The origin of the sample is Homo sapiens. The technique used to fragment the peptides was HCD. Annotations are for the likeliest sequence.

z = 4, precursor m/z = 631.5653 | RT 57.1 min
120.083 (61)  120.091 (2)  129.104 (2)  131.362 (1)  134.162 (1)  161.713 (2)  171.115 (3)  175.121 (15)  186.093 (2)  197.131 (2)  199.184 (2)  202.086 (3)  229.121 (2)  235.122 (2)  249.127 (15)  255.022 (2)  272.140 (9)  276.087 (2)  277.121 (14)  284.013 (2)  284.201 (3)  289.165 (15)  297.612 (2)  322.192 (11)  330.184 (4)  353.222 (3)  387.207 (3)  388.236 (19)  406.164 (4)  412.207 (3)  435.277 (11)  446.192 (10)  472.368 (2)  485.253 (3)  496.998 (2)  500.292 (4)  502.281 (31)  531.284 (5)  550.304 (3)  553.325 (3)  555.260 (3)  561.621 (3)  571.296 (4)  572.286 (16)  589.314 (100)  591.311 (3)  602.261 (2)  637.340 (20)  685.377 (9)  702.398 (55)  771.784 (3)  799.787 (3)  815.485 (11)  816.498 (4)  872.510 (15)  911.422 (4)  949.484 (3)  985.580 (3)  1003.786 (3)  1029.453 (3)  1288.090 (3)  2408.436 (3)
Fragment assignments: 175.12 [y1], 289.17 [y2], 388.24 [y3], 502.28 [y4], 589.31 [y5], 702.40 [y6], 815.49 [y7], 872.51 [y8], 272.14 [y2-NH3], 485.25 [y4-NH3], 571.30 [y5-H2O], 572.29 [y5-NH3], 685.38 [y6-NH3], 171.12 [int(LG)], 202.09 [int(SN)], 249.13 [int(FT)], 284.20 [int(LGL)], 120.08 [immonium F]
Sequence: GFTDPSNNKNRFC(+57.02)LGLLSNVNR [90%]
Modifications: carbamidomethylation on C13
Elemental formula: C107H171N35O34S
Precursor mass error: -5.0 ppm
Intensity explained: 69%
Neutral mass: 2522.232 Da